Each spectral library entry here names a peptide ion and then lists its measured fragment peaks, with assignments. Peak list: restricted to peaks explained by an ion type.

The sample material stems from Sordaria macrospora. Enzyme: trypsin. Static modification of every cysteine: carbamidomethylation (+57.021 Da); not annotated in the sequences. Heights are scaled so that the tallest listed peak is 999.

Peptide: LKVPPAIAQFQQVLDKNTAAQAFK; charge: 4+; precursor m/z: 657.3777
200.103 227 int AQ
228.133 60 int QV
242.186 281 b2
256.166 149 int AIA
257.124 58 int QQ
266.150 192 int PPA
276.135 202 int QF
282.180 62 int PAI
294.181 256 y2
341.255 295 b3
351.241 63 b7-H2O++
353.217 90 int PAIA
365.218 281 y3
379.234 226 int PPAI
404.191 128 int QFQ
450.270 92 int PPAIA
564.310 303 y5
606.396 999 b6
635.347 214 y6
717.393 90 y13++
719.478 595 b7
736.398 187 y7
790.510 120 b8
850.443 339 y8
918.574 160 b9
978.539 226 y9
1093.566 466 y10
1189.628 60 y11-NH3
1206.646 440 y11
1305.702 119 y12
1415.758 56 y13-H2O
1416.752 234 y13-NH3
1544.811 420 y14-NH3
1561.836 94 y14
1708.907 456 y15
1819.929 196 y16-NH3
1907.978 427 y17
2286.210 162 y21
ID confidence: 0.90

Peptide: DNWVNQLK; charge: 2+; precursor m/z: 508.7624
72.079 257 immonium V
84.045 36 immonium Q-NH3
84.081 51 immonium K-NH3
86.097 999 immonium L/I
87.056 80 immonium N
88.040 155 a1
101.071 36 immonium Q
129.102 130 y1-H2O
130.087 93 y1-NH3
147.113 135 y1
159.091 542 immonium W
186.123 66 int VN-CO
202.082 78 a2
212.066 88 b2-H2O
213.051 112 b2-NH3
214.118 33 int VN
230.076 242 b2
243.109 118 int NQ
260.197 104 y2
342.178 81 int VNQ
356.190 87 int NQL
370.246 39 y3-H2O
371.228 63 y3-NH3
385.711 57 y6-NH3++
388.255 32 y3
399.128 51 b3-NH3
416.157 72 b3
485.271 75 y4-NH3
502.298 414 y4
601.366 360 y5
787.446 222 y6
ID confidence: 0.99

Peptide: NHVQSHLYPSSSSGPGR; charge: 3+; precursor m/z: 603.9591
136.076 76 immonium Y
157.097 26 int PS-CO
175.118 10 y1
185.092 14 int PS
235.082 62 b2-NH3
252.109 115 b2
351.176 35 b3
400.194 15 b7-NH3++
452.222 13 int HVQS
473.244 11 y5
479.232 16 b4
490.242 10 b8++
560.280 33 y6
566.267 31 b5
647.309 117 y7
675.332 134 a6
685.314 16 b6-H2O
703.325 424 b6
716.328 11 y8-H2O
734.346 169 y8
788.411 66 a7
813.374 54 y9-H2O
816.407 202 b7
831.394 999 y9
951.473 27 a8
979.464 36 b8
994.454 196 y10
1107.531 37 y11
ID confidence: 0.99

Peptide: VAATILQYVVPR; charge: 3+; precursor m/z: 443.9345
136.076 384 immonium Y
143.118 154 a2
171.112 125 b2
175.120 150 y1
187.144 30 int TI-CO
197.129 14 int VP
215.138 29 int TI
226.118 63 int AAT-H2O
235.143 57 int YV-CO
242.150 110 b3
244.128 26 int AAT
255.145 222 y2-NH3
263.140 26 int YV
272.172 315 y2
325.187 208 b4-H2O
343.198 97 b4
355.234 23 int ILQ
357.212 76 int AATI
371.240 352 y3
387.234 17 y10+++
428.285 73 a5
438.272 255 b5-H2O
456.281 201 b5
470.308 629 y4
551.354 67 b6-H2O
633.372 999 y5
679.412 25 b7-H2O
744.404 249 y6-NH3
761.430 285 y6
ID confidence: 0.99

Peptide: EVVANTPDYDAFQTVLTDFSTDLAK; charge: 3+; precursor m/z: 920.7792
201.124 194 a2
211.107 36 b2-H2O
213.087 52 int PD
216.098 55 int NT
218.151 71 y2
229.118 265 b2
276.134 78 int FQ
285.156 43 int VAN
287.135 44 int ANT
310.175 133 b3-H2O
328.186 130 b3
330.167 36 int LTD
331.233 84 y3
386.202 55 int VANT
399.221 64 b4
446.260 81 y4
491.177 150 int PDYD
513.265 54 b5
547.308 109 y5
562.213 91 int PDYDA
596.305 154 b6-H2O
597.292 128 b6-NH3
614.315 193 b6
634.340 143 y6
709.284 51 int PDYDAF
781.412 218 y7
896.434 347 y8
997.484 887 y9
1065.495 60 y19-NH3++
1092.546 99 y10-H2O
1104.479 57 b10
1110.569 999 y10
1157.503 105 b11-H2O
1175.524 114 b11
1209.641 279 y11
1305.559 121 b12-NH3
1310.687 167 y12
1421.704 75 y13-NH3
1438.729 38 y13
ID confidence: 0.99

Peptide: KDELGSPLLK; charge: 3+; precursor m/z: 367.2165
84.081 999 immonium K-NH3
86.097 940 immonium L/I
101.108 64 a1
102.055 29 immonium E
117.066 48 int GS-CO
129.102 465 y1-H2O
130.086 211 y1-NH3
145.060 61 int GS
147.113 487 y1
183.149 257 int PL-CO
199.180 98 int LL-CO
211.144 576 int PL
217.082 62 int DE-CO
226.118 117 b2-H2O
227.102 27 b2-NH3
227.175 26 int LL
235.670 430 y4++
242.186 67 y2-H2O
244.129 177 b2
245.077 107 int DE
260.197 522 y2
280.167 25 int SPL-H2O
298.176 29 int SPL
298.691 32 y6-H2O++
324.228 135 int PLL
355.159 158 b3-H2O
356.145 87 b3-NH3
373.172 489 b3
373.280 341 y3
415.181 25 int DELG
458.259 31 a4
468.245 34 b4-H2O
469.233 39 b4-NH3
470.333 791 y4
486.255 146 b4
515.281 42 a5
525.267 86 b5-H2O
543.276 246 b5
557.364 66 y5
596.379 166 y6-H2O
612.297 75 b6-H2O
614.386 171 y6
630.302 73 b6
ID confidence: 0.99